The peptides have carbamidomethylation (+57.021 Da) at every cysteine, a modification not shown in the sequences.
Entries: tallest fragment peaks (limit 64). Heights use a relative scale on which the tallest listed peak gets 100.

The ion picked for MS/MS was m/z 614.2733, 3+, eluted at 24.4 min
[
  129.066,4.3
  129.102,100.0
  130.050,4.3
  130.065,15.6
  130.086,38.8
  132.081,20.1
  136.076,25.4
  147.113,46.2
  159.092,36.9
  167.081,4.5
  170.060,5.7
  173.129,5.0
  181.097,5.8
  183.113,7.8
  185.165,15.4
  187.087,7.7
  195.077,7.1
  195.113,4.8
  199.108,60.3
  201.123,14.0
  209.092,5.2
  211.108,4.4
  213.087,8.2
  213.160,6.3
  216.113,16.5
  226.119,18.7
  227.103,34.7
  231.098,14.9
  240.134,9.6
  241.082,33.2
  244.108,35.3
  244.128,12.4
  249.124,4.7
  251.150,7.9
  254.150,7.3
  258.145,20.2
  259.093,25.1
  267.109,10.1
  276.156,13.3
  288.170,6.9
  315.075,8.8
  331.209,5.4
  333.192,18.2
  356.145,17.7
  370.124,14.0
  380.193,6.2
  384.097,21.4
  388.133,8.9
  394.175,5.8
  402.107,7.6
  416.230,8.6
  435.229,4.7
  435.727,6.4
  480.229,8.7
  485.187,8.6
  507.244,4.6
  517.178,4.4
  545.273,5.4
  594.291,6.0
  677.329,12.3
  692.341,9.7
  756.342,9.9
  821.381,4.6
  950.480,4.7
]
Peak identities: y1 +K 147.113; y2 +W 333.192; y3 +M[Oxidation] 480.229; y5 +FE 756.342; y7++ +KE 507.244; b2 +PE 227.103; b3 +E 356.145; b4 +E 485.187; y1-H2O 129.102; y1-NH3 130.086; y3-CH4SO 416.230; y4-CH4SO 545.273; y5-CH4SO 692.341; y6-CH4SO 821.381; b2-H2O 209.092; a2 199.108; int(EEE-H2O) 370.124; int(EEE) 388.133; int(EEEE) 517.178; Imm-W 159.092
Peptide: PEEEEVDKEFEM[Oxidation]WK (99%)
Mods: oxidation on M12
Monoisotopic mass: 1839.7873 Da
Mass error: +5.8 ppm
Share of listed intensity explained: 48%
Residues the ladder does not order: P1-E2, E5-D7, K8-E9, F10-E11

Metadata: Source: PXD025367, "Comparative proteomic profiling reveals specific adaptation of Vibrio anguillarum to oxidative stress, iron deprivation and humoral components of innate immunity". The study examines how the fish pathogen Vibrio anguillarum adapts its proteome to conditions mimicking vibriosis: growth phase, oxidative stress, iron limitation and exposure to salmon serum (complement). Cell pellets and secretomes were profiled by label-free proteomics. The sample: organism: Vibrio anguillarum. Cleaved with trypsin. For these measurements the instrument was Q Exactive and fragmentation was done by HCD.